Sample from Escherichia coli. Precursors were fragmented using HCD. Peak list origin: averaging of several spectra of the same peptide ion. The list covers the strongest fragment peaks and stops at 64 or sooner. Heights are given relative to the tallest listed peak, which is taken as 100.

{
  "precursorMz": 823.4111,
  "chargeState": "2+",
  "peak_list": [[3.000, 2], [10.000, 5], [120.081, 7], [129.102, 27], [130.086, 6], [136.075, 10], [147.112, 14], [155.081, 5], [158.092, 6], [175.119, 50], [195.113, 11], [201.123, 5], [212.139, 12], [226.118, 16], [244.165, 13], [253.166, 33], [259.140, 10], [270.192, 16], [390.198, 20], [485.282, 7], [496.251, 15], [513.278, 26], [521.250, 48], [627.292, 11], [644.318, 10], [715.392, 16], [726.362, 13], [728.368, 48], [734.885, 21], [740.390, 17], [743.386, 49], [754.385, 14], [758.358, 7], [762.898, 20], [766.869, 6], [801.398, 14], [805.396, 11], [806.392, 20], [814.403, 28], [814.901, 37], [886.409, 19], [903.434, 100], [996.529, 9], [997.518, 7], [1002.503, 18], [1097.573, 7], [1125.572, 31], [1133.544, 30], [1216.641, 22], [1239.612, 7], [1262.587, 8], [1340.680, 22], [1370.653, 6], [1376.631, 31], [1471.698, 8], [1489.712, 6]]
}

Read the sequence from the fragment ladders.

At charge 2+, a precursor m/z of 823.4111 gives a neutral mass of 1644.808 Da.

Here is the y series, read from the C-terminus and starting from water plus a proton (19.018):
y1 175.119: +156.101 = R
y? 521.250: +346.131 = an unassigned stretch
y? 903.434: +382.184 = an unassigned stretch
y? 1002.503: +99.069 = V
y? 1133.544: +131.041 = M
y? 1262.587: +129.043 = E
y? 1376.631: +114.044 = N
Intact peptide (MH+) less the final y ion: 269.18 = a mass that would fit L/I + R

The b series is read from the N-terminus and starts from a proton (1.007):
b2 270.192: +269.185 = a mass that would fit L/I + R
b4 513.278: +243.086 = a mass that would fit D + Q, or E + N, or G + W
b5 644.318: +131.040 = M
b6 743.386: +99.068 = V
b? 996.529: +253.143 = a mass that would fit P + R
b? 1125.572: +129.043 = E
b? 1239.612: +114.040 = possibly N, or G + G
b? 1370.653: +131.041 = M
b? 1471.698: +101.045 = T
Remainder from the last b ion to MH+ minus water: 156.11 = R

These singly charged ions give only part of the sequence: (269.185 Da)NEMV(253.143 Da)E(114.040 Da)MTR.

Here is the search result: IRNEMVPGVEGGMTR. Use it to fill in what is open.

Gap 269.185 -> IR (269.185)
Gap 253.143 -> PGV (253.143)
Gap 114.040 -> GG (114.043)
Its calculated mass is 1644.808 Da, and the precursor gives 1644.808.

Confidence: 99%
Peaks accounted for: 155.081 is PG internal, 158.092 is y1-NH3+, 175.119 is y1+, 253.166 is b2-NH3+, 259.140 is y2-NH3+, 270.192 is b2+, 485.282 is a4+, 496.251 is b4-NH3+, 513.278 is b4+, 521.250 is y5+, 627.292 is b5-NH3+, 644.318 is b5+, 715.392 is a6+, 726.362 is b6-NH3+, 743.386 is b6+, 758.358 is y14-NH3++, 766.869 is y14++, 814.403 is p-H2O++, 814.901 is p-NH3++, 886.409 is y9-NH3+, 903.434 is y9+, 996.529 is b9+, 997.518 is b9+ isotope, 1002.503 is y10+, 1097.573 is a10+, 1125.572 is b10+, 1133.544 is y11+, 1239.612 is b12+, 1262.587 is y12+, 1370.653 is b13+, 1376.631 is y13+, 1471.698 is b14+